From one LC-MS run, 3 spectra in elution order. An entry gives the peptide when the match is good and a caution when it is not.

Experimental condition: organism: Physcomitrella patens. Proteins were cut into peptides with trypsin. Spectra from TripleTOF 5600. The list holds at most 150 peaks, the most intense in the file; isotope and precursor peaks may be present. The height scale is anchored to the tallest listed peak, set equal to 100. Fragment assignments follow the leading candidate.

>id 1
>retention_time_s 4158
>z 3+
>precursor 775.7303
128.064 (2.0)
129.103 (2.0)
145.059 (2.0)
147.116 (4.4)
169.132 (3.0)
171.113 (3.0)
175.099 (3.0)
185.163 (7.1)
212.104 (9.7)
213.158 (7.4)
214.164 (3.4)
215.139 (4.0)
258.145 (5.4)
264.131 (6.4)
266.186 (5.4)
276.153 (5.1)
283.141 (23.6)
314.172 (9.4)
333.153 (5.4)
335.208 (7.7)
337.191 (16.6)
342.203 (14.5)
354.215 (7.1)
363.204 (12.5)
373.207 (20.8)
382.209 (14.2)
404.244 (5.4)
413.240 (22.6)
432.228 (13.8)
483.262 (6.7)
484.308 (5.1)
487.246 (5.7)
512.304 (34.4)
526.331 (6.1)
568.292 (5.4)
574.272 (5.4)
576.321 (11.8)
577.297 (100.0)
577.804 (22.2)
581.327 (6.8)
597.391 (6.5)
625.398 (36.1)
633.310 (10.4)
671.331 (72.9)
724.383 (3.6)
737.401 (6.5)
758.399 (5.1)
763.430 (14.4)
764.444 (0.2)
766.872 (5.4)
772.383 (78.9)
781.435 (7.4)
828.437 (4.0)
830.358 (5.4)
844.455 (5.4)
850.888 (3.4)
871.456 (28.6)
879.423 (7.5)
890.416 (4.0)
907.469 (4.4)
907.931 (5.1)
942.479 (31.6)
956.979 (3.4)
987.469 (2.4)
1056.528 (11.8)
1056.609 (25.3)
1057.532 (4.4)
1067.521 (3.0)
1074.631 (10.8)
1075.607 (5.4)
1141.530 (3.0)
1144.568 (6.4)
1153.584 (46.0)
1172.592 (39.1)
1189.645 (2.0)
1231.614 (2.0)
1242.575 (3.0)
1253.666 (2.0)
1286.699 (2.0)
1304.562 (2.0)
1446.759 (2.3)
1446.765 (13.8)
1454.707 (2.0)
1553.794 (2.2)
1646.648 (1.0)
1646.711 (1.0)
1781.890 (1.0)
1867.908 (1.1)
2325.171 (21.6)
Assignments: 276.15 y2 +EK, 373.21 y3 +P, 487.25 y4 +N, 574.27 y5 +S, 671.33 y6 +P, 772.38 y7 +T, 871.46 y8 +V, 942.48 y9 +A, 1056.53 y10 +N, 1153.58 y11 +P, 577.30 y11^2, 1446.76 y14 +PPV, 850.89 y16^2 +SS(+79.97), 956.98 y18^2 +VL, 213.16 b2 +VL, 342.20 b3 +E, 413.24 b4 +A, 512.30 b5 +V, 625.40 b6 +L, 879.42 b8 +SS(+79.97), 1172.59 b11 +PPV, 1454.71 b14 +PNA, 1553.79 b15 +V, 129.10 y1-H2O, 258.15 y2-H2O, 568.29 y11-H2O^2, 758.40 y15-H3PO4^2, 781.44 b8-H3PO4, 1074.63 b11-H3PO4, 185.16 a2, 484.31 a5, 597.39 a6, 2325.17 parent, 171.11 internal AV, 212.10 internal PN, 283.14 internal PNA, 314.17 internal LEA, 382.21 internal VPNA, 577.80 y11^2 13C, 1057.53 y10 13C
Proposed sequence: VLEAVLSS(+79.97)PPVPNAVTPSNPEK (highly likely, 95%)
Chemical formula: C100H166N25O36P | Calculated mass: 2324.1665 Da | Precursor error: +1.1 ppm | Cleavages seen: 16 of 21 | Neutral mass: 2324.169 Da | Stretches of unproven order: V1-L2, S7-S8, P9-V11, E21-K22

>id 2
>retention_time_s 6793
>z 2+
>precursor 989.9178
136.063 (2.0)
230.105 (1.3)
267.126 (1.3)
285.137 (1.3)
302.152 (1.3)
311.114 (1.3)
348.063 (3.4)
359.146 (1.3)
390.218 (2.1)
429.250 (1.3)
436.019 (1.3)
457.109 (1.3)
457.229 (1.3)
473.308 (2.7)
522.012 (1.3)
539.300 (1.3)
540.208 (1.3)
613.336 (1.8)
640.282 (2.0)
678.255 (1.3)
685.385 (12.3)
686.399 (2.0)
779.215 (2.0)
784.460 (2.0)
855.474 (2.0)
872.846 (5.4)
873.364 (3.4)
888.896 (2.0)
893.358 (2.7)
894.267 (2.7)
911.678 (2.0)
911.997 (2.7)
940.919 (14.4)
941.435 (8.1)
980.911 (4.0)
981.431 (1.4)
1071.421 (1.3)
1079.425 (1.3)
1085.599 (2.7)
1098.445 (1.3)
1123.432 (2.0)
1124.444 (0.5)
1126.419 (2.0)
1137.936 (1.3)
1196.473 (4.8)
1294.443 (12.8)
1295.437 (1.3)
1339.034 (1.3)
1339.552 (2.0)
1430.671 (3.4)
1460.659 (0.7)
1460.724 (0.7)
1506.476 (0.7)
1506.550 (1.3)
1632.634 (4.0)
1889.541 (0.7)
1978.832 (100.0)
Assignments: 473.31 y5, 685.39 y7 +PD, 784.46 y8 +V, 1085.60 y11 +TEA, 779.22 b6, 894.27 b7 +D, 1294.44 b11, 1506.55 b13 +PD, 1196.47 b11-H3PO4, 940.92 parent-H3PO4^2, 980.91 parent-H2O^2, 1978.83 parent, 1295.44 b11 13C
Proposed sequence: HS(+79.97)ESEEDTEAVPDAGVVK (about even, 45%); alternatively HSES(+79.97)EEDTEAVPDAGVVK (about even, 45%)
These differ only in where the modification sits.
Neutral mass: 1977.821 Da

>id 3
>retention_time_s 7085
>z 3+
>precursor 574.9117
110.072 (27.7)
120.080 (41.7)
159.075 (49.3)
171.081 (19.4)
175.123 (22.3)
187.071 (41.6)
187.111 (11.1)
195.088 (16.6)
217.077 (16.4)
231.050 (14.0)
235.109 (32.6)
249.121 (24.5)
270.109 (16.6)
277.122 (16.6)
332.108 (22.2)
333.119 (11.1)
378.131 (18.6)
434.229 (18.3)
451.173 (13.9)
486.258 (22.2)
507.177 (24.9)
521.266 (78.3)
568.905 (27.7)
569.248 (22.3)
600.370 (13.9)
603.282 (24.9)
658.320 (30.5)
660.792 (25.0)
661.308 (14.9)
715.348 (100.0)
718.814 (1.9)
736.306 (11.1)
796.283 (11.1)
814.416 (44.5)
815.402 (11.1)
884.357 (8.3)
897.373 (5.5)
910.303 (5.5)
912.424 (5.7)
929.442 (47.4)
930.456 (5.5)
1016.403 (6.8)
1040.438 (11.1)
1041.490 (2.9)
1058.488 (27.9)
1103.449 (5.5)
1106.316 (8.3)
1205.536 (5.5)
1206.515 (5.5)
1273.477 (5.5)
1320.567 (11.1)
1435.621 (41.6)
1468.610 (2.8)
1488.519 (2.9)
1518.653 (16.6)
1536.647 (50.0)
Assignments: 434.23 y4, 521.27 y5 +S, 658.32 y6 +H, 715.35 y7 +G, 814.42 y8 +V, 929.44 y9 +D, 1058.49 y10 +E, 1205.54 y11 +F, 603.28 y11^2, 1320.57 y12 +D, 660.79 y12^2, 1435.62 y13 +D, 1536.65 y14 +T, 187.07 b2 +DA, 912.42 y9-NH3, 1518.65 y14-H2O, 270.11 b3-H2O, 159.08 a2, 568.91 parent-H2O^3, 195.09 internal GH, 332.11 internal TDD, 378.13 internal DDF, 110.07 H immonium, 120.08 F immonium
Proposed sequence: DATDDFEDVGHSTSAR (almost certain, 99%)
Chemical formula: C69H103N21O31 | Calculated mass: 1721.7129 Da | Precursor error: +0.2 ppm | Cleavages seen: 11 of 15 | Neutral mass: 1721.713 Da | Stretches of unproven order: D1-A2, T13-R16